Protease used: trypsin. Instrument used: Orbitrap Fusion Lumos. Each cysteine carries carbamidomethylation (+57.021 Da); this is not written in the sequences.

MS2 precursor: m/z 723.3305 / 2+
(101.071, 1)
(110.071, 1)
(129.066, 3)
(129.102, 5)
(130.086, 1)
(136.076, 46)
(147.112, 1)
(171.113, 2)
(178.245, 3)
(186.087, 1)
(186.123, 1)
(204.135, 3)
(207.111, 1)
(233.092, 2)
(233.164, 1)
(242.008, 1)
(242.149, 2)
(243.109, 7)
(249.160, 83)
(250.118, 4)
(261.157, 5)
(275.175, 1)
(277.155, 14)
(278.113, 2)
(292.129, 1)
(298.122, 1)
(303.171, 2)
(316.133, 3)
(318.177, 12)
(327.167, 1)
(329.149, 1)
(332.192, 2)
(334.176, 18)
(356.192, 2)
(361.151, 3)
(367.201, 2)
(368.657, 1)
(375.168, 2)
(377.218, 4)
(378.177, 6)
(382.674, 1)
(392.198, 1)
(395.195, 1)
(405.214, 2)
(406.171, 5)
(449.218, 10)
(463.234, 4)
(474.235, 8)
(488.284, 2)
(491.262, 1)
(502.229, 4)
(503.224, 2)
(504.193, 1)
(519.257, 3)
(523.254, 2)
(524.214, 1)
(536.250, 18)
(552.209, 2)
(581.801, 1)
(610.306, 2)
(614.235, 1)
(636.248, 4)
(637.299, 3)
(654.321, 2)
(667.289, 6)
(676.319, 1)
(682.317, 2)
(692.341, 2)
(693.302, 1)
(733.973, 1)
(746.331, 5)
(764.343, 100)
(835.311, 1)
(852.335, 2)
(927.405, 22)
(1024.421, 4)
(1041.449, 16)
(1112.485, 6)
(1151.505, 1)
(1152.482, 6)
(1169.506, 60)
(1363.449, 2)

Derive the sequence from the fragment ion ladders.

The 2+ precursor ion, m/z 723.3305, has neutral mass 1444.646 Da.

y fragments, read from the C-terminus, starting with one water and one proton (19.018):
y1 147.112: +128.094 = K
y2 204.135: +57.023 = G
y3 261.157: +57.022 = G
y4 318.177: +57.020 = G
y5 449.218: +131.041 = M
y6 536.250: +87.032 = S
y7 667.289: +131.039 = M
y8 764.343: +97.054 = P
y9 927.405: +163.062 = Y
y10 1041.449: +114.044 = N
y11 1112.485: +71.036 = A
y12 1169.506: +57.021 = G
Gap from the last y ion to MH+: 276.15 = a gap that fits L/I + Y (order open)

Start at 1.007 (a proton) and follow the b series from the N-terminus:
b2 277.155: +276.148 = a gap that fits L/I + Y (order open)
b3 334.176: +57.021 = G
b4 405.214: +71.038 = A
b5 519.257: +114.043 = N
b6 682.317: +163.060 = Y

Sequence with mass gaps: (276.148 Da)GANYPMSMGGGK.

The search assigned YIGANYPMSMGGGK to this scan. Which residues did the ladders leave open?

YI accounts for the 276.148 gap (calc. 276.147).
Peptide mass: 1444.648 Da (calculated).

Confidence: very high, 99%
Assignments:
147.11	y1
204.14	y2
261.16	y3
318.18	y4
449.22	y5
536.25	y6
667.29	y7
764.34	y8
382.67	y8 2+
927.41	y9
1041.45	y10
1112.49	y11
1169.51	y12
277.16	b2
334.18	b3
405.21	b4
519.26	b5
682.32	b6
129.10	y1-H2O
130.09	y1-NH3
186.12	y2-H2O
746.33	y8-H2O
1024.42	y10-NH3
1151.51	y12-H2O
1152.48	y12-NH3
502.23	b5-NH3
249.16	a2
377.22	a4
491.26	a5
654.32	a6
101.07	int. GA-CO
129.07	int. GA
171.11	int. IG
186.09	int. AN
242.15	int. IGA
243.11	int. GAN
250.12	int. NY-CO
278.11	int. NY
298.12	int. PMS-H2O
316.13	int. PMS
356.19	int. IGAN
375.17	int. NYP
406.17	int. GANY
504.19	int. PMSMG
136.08	immonium Y